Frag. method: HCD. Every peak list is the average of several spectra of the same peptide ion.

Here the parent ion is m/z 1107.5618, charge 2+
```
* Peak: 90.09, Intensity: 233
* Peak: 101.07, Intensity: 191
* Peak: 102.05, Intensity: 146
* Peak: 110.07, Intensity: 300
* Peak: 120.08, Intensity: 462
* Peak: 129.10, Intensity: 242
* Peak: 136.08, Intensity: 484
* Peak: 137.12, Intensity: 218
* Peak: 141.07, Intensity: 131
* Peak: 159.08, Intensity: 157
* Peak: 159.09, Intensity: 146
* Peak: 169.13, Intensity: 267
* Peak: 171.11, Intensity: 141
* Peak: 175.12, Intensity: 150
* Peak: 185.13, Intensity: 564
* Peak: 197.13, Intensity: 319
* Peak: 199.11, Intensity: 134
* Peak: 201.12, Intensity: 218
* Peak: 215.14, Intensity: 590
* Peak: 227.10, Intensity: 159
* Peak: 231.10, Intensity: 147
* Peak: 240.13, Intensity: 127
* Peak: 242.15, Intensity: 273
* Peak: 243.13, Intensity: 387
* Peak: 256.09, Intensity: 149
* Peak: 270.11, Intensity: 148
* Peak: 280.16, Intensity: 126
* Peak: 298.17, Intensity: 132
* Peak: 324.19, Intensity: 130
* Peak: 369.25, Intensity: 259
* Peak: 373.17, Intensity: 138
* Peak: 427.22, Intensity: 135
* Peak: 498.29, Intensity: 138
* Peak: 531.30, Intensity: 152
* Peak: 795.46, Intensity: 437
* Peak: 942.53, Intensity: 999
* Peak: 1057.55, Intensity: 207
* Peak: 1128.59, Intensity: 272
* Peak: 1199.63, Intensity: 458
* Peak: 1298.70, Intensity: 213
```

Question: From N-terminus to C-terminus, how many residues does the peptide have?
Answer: The peptide has 21 residues.

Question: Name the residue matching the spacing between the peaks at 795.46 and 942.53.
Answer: The match is phenylalanine (F): gap 147.07, residue mass 147.07.

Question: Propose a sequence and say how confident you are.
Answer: ELVGTDATEVAADFPTVEALR(+10.01) (99%)

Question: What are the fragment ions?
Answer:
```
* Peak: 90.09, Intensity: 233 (?)
* Peak: 101.07, Intensity: 191 (?)
* Peak: 102.05, Intensity: 146 (a1)
* Peak: 110.07, Intensity: 300 (?)
* Peak: 120.08, Intensity: 462 (F immonium)
* Peak: 129.10, Intensity: 242 (?)
* Peak: 136.08, Intensity: 484 (?)
* Peak: 137.12, Intensity: 218 (?)
* Peak: 141.07, Intensity: 131 (int(GT-H2O))
* Peak: 159.08, Intensity: 157 (int(GT))
* Peak: 159.09, Intensity: 146 (?)
* Peak: 169.13, Intensity: 267 (?)
* Peak: 171.11, Intensity: 141 (int(VA))
* Peak: 175.12, Intensity: 150 (?)
* Peak: 185.13, Intensity: 564 (y1)
* Peak: 197.13, Intensity: 319 (?)
* Peak: 199.11, Intensity: 134 (int(PT))
* Peak: 201.12, Intensity: 218 (int(TV))
* Peak: 215.14, Intensity: 590 (a2)
* Peak: 227.10, Intensity: 159 (?)
* Peak: 231.10, Intensity: 147 (int(TE))
* Peak: 240.13, Intensity: 127 (?)
* Peak: 242.15, Intensity: 273 (int(VAA))
* Peak: 243.13, Intensity: 387 (b2)
* Peak: 256.09, Intensity: 149 (?)
* Peak: 270.11, Intensity: 148 (?)
* Peak: 280.16, Intensity: 126 (int(PTV-H2O))
* Peak: 298.17, Intensity: 132 (int(PTV))
* Peak: 324.19, Intensity: 130 (b3-H2O)
* Peak: 369.25, Intensity: 259 (y3)
* Peak: 373.17, Intensity: 138 (int(VGTD))
* Peak: 427.22, Intensity: 135 (int(PTVE))
* Peak: 498.29, Intensity: 138 (y4)
* Peak: 531.30, Intensity: 152 (?)
* Peak: 795.46, Intensity: 437 (y7)
* Peak: 942.53, Intensity: 999 (y8)
* Peak: 1057.55, Intensity: 207 (y9)
* Peak: 1128.59, Intensity: 272 (y10)
* Peak: 1199.63, Intensity: 458 (y11)
* Peak: 1298.70, Intensity: 213 (y12)
```